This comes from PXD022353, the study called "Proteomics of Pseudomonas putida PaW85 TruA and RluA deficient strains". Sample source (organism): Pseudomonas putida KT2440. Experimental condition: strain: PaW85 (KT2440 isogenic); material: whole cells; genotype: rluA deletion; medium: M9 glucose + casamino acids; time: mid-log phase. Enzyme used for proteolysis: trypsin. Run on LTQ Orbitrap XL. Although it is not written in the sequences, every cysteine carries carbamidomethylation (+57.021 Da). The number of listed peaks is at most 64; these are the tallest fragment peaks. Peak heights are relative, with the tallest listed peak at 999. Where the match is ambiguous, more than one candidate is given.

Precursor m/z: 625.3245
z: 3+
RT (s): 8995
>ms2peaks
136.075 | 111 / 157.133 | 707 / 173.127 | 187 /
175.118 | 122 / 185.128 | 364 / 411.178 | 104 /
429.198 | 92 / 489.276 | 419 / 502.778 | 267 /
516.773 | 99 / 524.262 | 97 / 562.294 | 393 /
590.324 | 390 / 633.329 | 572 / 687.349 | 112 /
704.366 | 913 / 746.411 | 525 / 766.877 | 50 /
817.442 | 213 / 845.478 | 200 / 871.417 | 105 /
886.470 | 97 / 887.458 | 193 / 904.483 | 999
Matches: {"ALEDLTGNGVSLNTSLNR": "very strong"}
Formula: C77H132N24O30 | Precursor mass error: -1.3 ppm | Cleavages seen: 9 of 17 | Taxon: Pseudomonas putida
Assigned peaks: 904.483 [y8], 704.366 [y6], 157.133 [a2], 489.276 [y4], 590.324 [y5], 185.128 [b2], 817.442 [y7], 887.458 [y8-NH3], 175.118 [y1], 871.417 [b9], 886.470 [y8-H2O], 429.198 [b4]